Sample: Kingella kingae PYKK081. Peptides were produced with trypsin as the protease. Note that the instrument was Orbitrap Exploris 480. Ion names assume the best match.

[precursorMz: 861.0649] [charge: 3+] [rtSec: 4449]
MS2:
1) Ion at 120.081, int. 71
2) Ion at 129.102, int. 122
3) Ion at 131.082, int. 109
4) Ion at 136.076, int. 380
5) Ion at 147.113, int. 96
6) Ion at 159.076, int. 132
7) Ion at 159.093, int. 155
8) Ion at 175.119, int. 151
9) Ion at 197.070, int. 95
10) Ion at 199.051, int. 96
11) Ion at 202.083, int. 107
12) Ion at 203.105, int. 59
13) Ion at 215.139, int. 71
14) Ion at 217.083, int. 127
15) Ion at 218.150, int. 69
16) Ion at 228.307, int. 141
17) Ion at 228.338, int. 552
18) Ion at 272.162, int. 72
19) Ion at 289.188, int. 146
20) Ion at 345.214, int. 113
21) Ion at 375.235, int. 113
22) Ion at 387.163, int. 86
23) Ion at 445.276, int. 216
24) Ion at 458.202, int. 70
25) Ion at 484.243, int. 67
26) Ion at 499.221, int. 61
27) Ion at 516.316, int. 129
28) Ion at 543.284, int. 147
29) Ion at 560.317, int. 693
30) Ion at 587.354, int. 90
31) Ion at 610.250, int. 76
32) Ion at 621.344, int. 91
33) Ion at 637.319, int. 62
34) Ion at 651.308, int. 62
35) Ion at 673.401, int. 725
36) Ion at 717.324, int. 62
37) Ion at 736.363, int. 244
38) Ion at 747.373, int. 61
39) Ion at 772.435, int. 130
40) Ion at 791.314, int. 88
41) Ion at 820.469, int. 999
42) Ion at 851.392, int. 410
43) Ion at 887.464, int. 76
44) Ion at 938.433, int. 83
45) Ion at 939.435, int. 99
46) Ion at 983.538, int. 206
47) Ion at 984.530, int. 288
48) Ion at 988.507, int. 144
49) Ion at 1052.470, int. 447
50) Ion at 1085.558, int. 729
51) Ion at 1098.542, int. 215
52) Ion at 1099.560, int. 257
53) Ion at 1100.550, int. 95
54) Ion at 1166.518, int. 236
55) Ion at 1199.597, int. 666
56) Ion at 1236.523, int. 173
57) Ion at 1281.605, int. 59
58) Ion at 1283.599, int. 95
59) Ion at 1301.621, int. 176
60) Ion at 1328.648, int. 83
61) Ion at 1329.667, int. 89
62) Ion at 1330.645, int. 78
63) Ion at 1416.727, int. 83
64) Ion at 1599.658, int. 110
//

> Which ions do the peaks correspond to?
175.12 y1 | 375.24 y3 | 560.32 y5 | 673.40 y6 | 820.47 y7 | 983.54 y8 | 1199.60 y10 | 1328.65 y11 | 621.34 b5 | 736.36 b6 | 851.39 b7 | 938.43 b8 | 1052.47 b9 | 1166.52 b10 | 543.28 y5-NH3 | 1236.52 b11-NH3 | 791.31 b14-NH3++ | 202.08 internal SN | 217.08 internal SE | 272.16 internal ATV | 120.08 Imm-F | 136.08 Imm-Y | 939.44 b8 M+1

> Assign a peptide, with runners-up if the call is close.
YRTSIDDSNNSETDYFINATVR, 99%